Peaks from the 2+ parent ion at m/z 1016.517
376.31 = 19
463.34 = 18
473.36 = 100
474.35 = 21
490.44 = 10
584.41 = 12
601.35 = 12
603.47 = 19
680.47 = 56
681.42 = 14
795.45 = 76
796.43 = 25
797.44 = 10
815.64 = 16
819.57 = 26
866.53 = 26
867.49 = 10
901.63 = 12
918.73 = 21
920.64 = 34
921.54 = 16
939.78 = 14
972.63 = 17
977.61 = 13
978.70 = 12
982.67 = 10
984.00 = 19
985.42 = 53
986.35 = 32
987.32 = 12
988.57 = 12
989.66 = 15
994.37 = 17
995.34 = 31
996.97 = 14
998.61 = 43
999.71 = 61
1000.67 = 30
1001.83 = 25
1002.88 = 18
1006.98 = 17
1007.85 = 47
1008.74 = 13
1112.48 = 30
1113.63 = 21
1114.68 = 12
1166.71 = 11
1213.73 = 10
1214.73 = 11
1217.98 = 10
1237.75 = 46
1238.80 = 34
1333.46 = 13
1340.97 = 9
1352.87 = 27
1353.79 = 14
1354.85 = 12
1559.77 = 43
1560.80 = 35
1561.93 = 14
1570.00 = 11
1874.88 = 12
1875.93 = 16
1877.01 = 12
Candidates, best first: {"(tmt)-MGFDDAFVTSMQPK(tmt)": "99%"}
Theoretical neutral mass: 2031.0211 Da
Explained intensity: 51%
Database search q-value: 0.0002
Protein match: Glucose-6-phosphate isomerase (pgi, Q31LL0)
Residues: 29-42
Observed mass: 2031.019 Da
Explained peaks:
376.31 = 19 = y1
463.34 = 18 = ?
473.36 = 100 = y2
474.35 = 21 = y2 iso1
490.44 = 10 = ?
584.41 = 12 = ?
601.35 = 12 = y3
603.47 = 19 = ?
680.47 = 56 = b4
681.42 = 14 = b4 iso1
795.45 = 76 = b5
796.43 = 25 = b5 iso1
797.44 = 10 = ?
815.64 = 16 = ?
819.57 = 26 = y5
866.53 = 26 = b6
867.49 = 10 = b6 iso1
901.63 = 12 = ?
918.73 = 21 = ?
920.64 = 34 = y6
921.54 = 16 = y6 iso1
939.78 = 14 = ?
972.63 = 17 = ?
977.61 = 13 = ?
978.70 = 12 = ?
982.67 = 10 = ?
984.00 = 19 = ?
985.42 = 53 = ?
986.35 = 32 = ?
987.32 = 12 = ?
988.57 = 12 = ?
989.66 = 15 = ?
994.37 = 17 = ?
995.34 = 31 = ?
996.97 = 14 = ?
998.61 = 43 = ?
999.71 = 61 = ?
1000.67 = 30 = ?
1001.83 = 25 = ?
1002.88 = 18 = ?
1006.98 = 17 = ?
1007.85 = 47 = precursor-H2O²⁺
1008.74 = 13 = ?
1112.48 = 30 = b8
1113.63 = 21 = b8 iso1
1114.68 = 12 = ?
1166.71 = 11 = y8
1213.73 = 10 = b9
1214.73 = 11 = ?
1217.98 = 10 = ?
1237.75 = 46 = y9
1238.80 = 34 = y9 iso1
1333.46 = 13 = ?
1340.97 = 9 = ?
1352.87 = 27 = y10
1353.79 = 14 = y10 iso1
1354.85 = 12 = ?
1559.77 = 43 = b12
1560.80 = 35 = b12 iso1
1561.93 = 14 = ?
1570.00 = 11 = ?
1874.88 = 12 = ?
1875.93 = 16 = ?
1877.01 = 12 = ?

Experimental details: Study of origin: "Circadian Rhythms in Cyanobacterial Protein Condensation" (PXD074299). organism=Synechococcus elongatus PCC 7942 = FACHB-805. Conditions of this sample: strain: PCC 7942; time: dawn; extract: soluble supernatant fraction. The proteins had been digested by trypsin. These are CID spectra acquired on Orbitrap Fusion Lumos. Fragments were measured at unit resolution, so match them within 0.5 m/z.